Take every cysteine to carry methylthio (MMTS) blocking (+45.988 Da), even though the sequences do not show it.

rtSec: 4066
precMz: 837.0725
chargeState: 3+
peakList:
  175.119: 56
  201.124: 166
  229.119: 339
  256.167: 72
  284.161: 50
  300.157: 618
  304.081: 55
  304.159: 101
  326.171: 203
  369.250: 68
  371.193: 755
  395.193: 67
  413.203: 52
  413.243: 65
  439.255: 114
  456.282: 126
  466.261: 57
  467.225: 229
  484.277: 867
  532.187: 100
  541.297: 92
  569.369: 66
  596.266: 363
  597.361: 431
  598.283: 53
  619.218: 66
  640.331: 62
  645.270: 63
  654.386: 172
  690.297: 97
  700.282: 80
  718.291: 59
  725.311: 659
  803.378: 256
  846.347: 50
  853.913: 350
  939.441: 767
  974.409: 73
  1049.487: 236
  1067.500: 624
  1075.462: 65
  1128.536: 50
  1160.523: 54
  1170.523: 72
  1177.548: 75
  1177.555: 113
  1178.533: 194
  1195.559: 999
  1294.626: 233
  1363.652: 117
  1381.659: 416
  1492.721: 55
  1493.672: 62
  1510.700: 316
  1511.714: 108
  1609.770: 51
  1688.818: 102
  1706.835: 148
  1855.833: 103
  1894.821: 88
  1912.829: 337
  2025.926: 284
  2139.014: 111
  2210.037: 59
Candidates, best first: {"DLAALIGCPVESVQQTLEEYER": "confident, 99%"}
Chemical formula: C107H173N27O38S2; Precursor error: +3.2 ppm; Matched intensity: 90%; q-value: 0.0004
Peak assignments:
1195.559,y9
484.277,b5
939.441,y7
371.193,b4
725.311,y5
1067.500,y8
300.157,b3
597.361,b6
1381.659,y11
596.266,y4
853.913,y14²⁺
229.119,b2
1912.829,y16
1510.700,y12
2025.926,y17
803.378,b8
1049.487,y8-H2O
1294.626,y10
467.225,y3
326.171,PVE internal
1178.533,y9-NH3
654.386,b7
201.124,a2
1706.835,y14
456.282,a5
1363.652,y11-H2O
2139.014,y18
1511.714,y12 M+1
1855.833,y15
1688.818,y14-H2O
304.159,y2
1894.821,y16-H2O
1177.548,y9-H2O
256.167,LAA internal
369.250,LAAL internal
569.369,a6
1493.672,y12-NH3
640.331,PVESVQ internal
2210.037,y19
466.261,b5-H2O
175.119,y1
304.081,GCP internal
598.283,y9²⁺
413.203,PVES internal
1609.770,y13
1128.536,b11

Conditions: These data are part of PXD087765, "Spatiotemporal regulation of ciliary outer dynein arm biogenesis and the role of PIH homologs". The origin of the sample is Trypanosoma brucei. Experimental condition: genotype: PIH1D1 RNAi knockdown. Protease: trypsin. Source instrument: TripleTOF 5600.